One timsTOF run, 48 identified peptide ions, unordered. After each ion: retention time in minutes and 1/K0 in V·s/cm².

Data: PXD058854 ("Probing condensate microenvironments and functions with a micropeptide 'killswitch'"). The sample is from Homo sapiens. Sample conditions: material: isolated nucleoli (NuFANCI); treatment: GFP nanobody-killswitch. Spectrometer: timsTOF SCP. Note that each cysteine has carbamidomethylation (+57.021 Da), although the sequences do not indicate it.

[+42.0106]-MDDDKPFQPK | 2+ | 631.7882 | 25.1 min | 0.937
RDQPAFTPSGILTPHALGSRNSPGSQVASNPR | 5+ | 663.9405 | 34.7 min | 0.934
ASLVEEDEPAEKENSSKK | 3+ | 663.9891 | 14.3 min | 0.888
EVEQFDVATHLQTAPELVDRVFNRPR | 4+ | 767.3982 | 48.3 min | 0.978
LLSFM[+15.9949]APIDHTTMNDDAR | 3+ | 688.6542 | 38.0 min | 0.847
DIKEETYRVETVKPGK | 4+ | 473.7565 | 21.0 min | 0.803
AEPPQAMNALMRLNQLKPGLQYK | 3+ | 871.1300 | 44.9 min | 1.069
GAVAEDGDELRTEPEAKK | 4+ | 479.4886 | 15.8 min | 0.757
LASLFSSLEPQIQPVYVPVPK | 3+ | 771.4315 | 59.7 min | 1.084
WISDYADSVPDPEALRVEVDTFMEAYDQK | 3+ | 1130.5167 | 61.9 min | 1.171
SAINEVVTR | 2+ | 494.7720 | 21.0 min | 0.798
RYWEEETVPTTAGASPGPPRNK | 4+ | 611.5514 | 25.3 min | 0.875
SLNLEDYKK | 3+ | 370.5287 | 20.9 min | 0.687
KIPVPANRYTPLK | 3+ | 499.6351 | 25.1 min | 0.818
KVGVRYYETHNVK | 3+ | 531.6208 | 13.3 min | 0.801
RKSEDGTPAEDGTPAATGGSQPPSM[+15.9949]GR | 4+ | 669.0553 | 13.2 min | 0.879
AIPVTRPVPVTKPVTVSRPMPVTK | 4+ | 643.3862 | 30.0 min | 0.943
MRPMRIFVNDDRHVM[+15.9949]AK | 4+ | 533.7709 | 22.0 min | 0.845
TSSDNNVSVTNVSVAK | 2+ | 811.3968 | 22.7 min | 1.052
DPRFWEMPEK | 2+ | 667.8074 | 34.1 min | 0.946
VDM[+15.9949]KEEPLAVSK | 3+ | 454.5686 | 17.2 min | 0.759
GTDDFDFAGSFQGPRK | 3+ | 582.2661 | 35.4 min | 0.869
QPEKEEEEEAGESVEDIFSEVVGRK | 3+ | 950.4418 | 50.0 min | 1.146
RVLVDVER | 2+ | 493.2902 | 19.2 min | 0.841
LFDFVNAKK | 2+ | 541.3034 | 32.4 min | 0.880
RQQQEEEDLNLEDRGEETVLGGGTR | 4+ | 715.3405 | 30.6 min | 0.931
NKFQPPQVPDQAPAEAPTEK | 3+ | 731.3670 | 28.1 min | 0.892
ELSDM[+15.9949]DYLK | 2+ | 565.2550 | 24.5 min | 0.896
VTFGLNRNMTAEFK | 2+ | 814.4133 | 36.9 min | 1.102
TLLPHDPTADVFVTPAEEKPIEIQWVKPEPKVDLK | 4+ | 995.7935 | 47.4 min | 1.169
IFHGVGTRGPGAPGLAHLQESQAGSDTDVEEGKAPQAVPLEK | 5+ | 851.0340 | 32.8 min | 1.063
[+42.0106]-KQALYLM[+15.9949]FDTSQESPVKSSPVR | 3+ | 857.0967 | 53.0 min | 0.980
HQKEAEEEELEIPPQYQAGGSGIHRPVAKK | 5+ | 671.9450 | 24.5 min | 0.900
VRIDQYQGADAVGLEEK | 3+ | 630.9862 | 29.2 min | 0.925
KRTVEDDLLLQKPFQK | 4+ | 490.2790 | 31.0 min | 0.795
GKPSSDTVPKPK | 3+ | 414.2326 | 11.2 min | 0.732
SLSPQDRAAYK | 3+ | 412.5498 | 13.8 min | 0.698
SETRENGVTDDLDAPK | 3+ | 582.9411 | 19.0 min | 0.830
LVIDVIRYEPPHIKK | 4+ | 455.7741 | 36.2 min | 0.810
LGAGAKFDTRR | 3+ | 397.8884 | 13.5 min | 0.711
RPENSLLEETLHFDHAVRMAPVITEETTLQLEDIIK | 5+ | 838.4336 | 61.3 min | 1.030
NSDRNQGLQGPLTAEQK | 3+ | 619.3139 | 20.4 min | 0.814
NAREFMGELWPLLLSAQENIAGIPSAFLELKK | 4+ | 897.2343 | 63.9 min | 1.162
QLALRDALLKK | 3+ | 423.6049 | 28.1 min | 0.709
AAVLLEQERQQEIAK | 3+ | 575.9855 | 24.8 min | 0.822
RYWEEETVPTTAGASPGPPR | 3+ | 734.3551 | 28.8 min | 0.895
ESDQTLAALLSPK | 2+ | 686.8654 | 43.8 min | 1.003
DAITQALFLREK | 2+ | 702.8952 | 40.6 min | 1.031